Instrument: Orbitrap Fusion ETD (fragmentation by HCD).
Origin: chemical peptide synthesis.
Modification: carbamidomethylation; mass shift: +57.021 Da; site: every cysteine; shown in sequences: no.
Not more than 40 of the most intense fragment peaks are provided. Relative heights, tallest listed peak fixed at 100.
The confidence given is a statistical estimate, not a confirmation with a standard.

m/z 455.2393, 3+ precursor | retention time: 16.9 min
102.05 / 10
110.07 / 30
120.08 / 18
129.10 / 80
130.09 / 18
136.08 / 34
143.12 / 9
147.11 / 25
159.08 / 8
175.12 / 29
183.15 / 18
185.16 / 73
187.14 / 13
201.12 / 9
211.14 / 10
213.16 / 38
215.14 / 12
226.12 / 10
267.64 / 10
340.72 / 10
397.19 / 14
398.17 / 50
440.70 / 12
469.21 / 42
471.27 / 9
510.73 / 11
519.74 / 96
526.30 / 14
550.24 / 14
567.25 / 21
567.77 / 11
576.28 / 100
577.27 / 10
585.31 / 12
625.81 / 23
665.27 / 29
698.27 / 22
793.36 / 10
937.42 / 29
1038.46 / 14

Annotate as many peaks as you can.
159.08 [internal-TG] | 175.12 [y1] | 185.16 [a2] | 187.14 [internal-IT-28] | 213.16 [b2] | 215.14 [internal-IT] | 397.19 [y6(2+)] | 440.70 [y7(2+)] | 469.21 [y8(2+)] | 510.73 [y9-18(2+)] | 519.74 [y9(2+)] | 550.24 [y4] | 576.28 [y10(2+)] | 625.81 [y11(2+)] | 665.27 [y5] | 793.36 [y6] | 937.42 [y8] | 1038.46 [y9]

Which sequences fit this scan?
IVITGSKDNTCR [firm, 99%]

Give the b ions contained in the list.
b2.

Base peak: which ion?
At m/z 576.28: y10(2+), corresponding to the last 10 residues (ITGSKDNTCR), charge 2+.